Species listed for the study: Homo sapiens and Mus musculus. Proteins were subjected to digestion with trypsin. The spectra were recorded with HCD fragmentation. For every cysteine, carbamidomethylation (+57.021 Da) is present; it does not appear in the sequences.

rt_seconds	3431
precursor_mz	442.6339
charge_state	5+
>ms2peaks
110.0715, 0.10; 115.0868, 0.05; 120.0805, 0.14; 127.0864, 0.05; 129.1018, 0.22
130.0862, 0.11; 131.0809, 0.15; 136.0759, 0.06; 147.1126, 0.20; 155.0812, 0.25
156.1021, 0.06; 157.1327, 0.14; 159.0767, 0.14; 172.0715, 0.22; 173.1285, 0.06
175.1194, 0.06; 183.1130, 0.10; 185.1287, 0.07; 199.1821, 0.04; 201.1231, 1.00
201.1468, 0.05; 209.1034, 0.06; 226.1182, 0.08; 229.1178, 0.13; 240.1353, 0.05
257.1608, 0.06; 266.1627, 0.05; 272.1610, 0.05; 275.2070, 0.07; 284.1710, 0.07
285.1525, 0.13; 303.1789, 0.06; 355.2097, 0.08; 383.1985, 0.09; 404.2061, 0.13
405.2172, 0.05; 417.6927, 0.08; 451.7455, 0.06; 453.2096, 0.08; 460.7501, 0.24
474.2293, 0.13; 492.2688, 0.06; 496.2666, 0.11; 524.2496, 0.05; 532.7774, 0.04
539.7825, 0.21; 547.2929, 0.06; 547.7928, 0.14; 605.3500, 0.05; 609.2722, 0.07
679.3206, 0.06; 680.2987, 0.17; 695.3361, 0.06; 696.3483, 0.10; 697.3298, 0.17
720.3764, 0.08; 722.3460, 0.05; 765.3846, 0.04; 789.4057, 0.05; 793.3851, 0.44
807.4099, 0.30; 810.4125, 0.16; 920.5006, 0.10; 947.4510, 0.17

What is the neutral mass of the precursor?
Subtract 1.00728 from the m/z and multiply the result by 5: 2208.133 Da.

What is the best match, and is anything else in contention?
AAGHLDDLPGALSALSDLHAHK
Estimated confidence: 99%

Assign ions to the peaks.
[(110.0715, "imm H"), (115.0868, "a2"), (129.1018, "y1-18"), (130.0862, "y1-17"), (147.1126, "y1"), (226.1182, "int. PGA"), (266.1627, "y2-18"), (272.1610, "int. ALS"), (284.1710, "y2"), (303.1789, "y5(2+)"), (355.2097, "y3"), (404.2061, "y7(2+)"), (451.7455, "y8-18(2+)"), (453.2096, "int. SDLH"), (460.7501, "y8(2+)"), (474.2293, "b10(2+)"), (492.2688, "y4"), (496.2666, "y9(2+)"), (539.7825, "y10(2+)"), (605.3500, "y5"), (680.2987, "b7"), (720.3764, "y6"), (765.3846, "a8"), (789.4057, "y7-18"), (793.3851, "b8"), (807.4099, "y7"), (920.5006, "y8"), (947.4510, "b10")]

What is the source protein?
Hemoglobin subunit alpha (Hba, P01942, Mus musculus), residues 70 to 91; it is shared, with other genes numbering 7.